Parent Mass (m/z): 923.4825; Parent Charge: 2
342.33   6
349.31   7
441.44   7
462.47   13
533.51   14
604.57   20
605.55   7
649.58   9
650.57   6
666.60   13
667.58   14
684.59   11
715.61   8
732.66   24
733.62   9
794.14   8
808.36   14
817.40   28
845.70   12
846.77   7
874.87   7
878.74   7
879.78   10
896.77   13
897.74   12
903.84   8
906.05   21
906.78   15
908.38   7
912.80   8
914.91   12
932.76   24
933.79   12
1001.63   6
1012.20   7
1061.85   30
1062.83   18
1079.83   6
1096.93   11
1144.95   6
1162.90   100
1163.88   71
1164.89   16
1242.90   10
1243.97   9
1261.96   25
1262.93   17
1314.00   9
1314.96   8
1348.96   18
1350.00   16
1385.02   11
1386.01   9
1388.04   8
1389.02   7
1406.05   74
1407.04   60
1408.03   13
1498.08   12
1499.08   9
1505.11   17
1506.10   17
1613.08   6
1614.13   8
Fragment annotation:
| m/z | ion |
|---|---|
| 342.33 | b3 |
| 349.31 | y3 |
| 441.44 | b4 |
| 462.47 | y4 |
| 533.51 | y5 |
| 604.57 | y6 |
| 605.55 | y6 13C |
| 666.60 | b7-H2O |
| 667.58 | b7-NH3 |
| 684.59 | b7 |
| 715.61 | y7-NH3 |
| 732.66 | y7 |
| 733.62 | y7 13C |
| 808.36 | y16-H2O++ |
| 817.40 | y16++ |
| 845.70 | y8 |
| 846.77 | y8 13C |
| 896.77 | b9-H2O |
| 914.91 | parent-H2O++ |
| 932.76 | y9 |
| 933.79 | y9 13C |
| 1001.63 | b10 |
| 1061.85 | y10 |
| 1062.83 | y10 13C |
| 1144.95 | y11-H2O |
| 1162.90 | y11 |
| 1163.88 | y11 13C |
| 1242.90 | b12 |
| 1243.97 | b12 13C |
| 1261.96 | y12 |
| 1262.93 | y12 13C |
| 1314.00 | b13 |
| 1314.96 | b13 13C |
| 1348.96 | y13 |
| 1350.00 | y13 13C |
| 1385.02 | b14 |
| 1386.01 | b14 13C |
| 1388.04 | y14-H2O |
| 1406.05 | y14 |
| 1407.04 | y14 13C |
| 1498.08 | b15 |
| 1499.08 | b15 13C |
| 1505.11 | y15 |
| 1506.10 | y15 13C |
| 1613.08 | b16 |
| 1614.13 | b16 13C |
Peptide: VNQVGSVTESIQAALDSK 0.99
Modifications: none; Molecular formula: C77H132N22O30; Calculated monoisotopic mass: 1844.9480 Da; Precursor mass error: +1.3 ppm; Share of listed intensity explained: 83%; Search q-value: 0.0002

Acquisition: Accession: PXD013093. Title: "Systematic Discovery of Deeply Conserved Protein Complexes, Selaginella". Sample species: Selaginella moellendorffii. The sample: run type: fraction series; material: green tissue; extract: native protein extract, size exclusion chromatography; fraction: SEC fraction 23. Digestion protease: trypsin. The measurements were made on Orbitrap Fusion Lumos. The fragment scans are low resolution (about ±0.5 m/z).